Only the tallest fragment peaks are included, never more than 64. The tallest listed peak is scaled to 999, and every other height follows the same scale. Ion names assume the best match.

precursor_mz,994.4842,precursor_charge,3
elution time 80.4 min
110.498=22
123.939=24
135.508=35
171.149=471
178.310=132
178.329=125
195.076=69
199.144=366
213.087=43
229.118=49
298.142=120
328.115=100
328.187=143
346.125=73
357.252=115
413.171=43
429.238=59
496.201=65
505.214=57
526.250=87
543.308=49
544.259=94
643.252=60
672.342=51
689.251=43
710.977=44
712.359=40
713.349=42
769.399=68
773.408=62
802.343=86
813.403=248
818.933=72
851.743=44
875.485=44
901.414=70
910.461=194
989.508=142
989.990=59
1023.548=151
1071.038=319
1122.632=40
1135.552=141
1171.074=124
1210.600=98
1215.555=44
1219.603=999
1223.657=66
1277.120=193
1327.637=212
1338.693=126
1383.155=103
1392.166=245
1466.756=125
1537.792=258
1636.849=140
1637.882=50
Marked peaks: {"y3": 357.25, "y5": 543.31, "y7": 773.41, "y8": 910.46, "y9": 1023.55, "y10": 1122.63, "y11": 1223.66, "y12": 1338.69, "y13": 1466.76, "y14": 1537.79, "y14++": 769.40, "y15": 1636.85, "y15++": 818.93, "y16++": 875.49, "y17++": 989.51, "y18++": 1071.04, "y19++": 1135.55, "y20++": 1171.07, "y21++": 1219.60, "y22++": 1277.12, "y23++": 1327.64, "y24++": 1392.17, "b2": 199.14, "b3": 328.19, "b4": 429.24, "b5": 544.26, "b7": 712.36, "y21-H2O++": 1210.60, "y24-H2O++": 1383.16, "b5-H2O": 526.25, "a2": 171.15, "internal-DP": 213.09, "internal-VE": 229.12, "internal-PAE": 298.14, "internal-ETD-H2O": 328.12, "internal-ETD": 346.13, "internal-DPAE": 413.17, "internal-YC[+125.0477]I": 505.21, "internal-PAEYC[+125.0477]I": 802.34}
Candidates: {"VVETDPAEYC[+125.0477]IVAQDTVIHTEGEPIK": "99%"}
Mods: N-ethylmaleimide on C10
Precursor mass error: -2.3 ppm
Precursor neutral mass: 2980.431 Da
Order not fixed by the main ion series: T20-E21, G22-E23, P24-K26

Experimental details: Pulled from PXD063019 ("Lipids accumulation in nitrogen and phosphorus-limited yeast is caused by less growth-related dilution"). The study's record names Yarrowia lipolytica and Rhodotorula toruloides. Recorded for this sample: strain: IFO0880; material: cells; method: label-free data-dependent acquisition, Orbitrap Fusion Lumos. Digest: trypsin. The fragmentation method was HCD.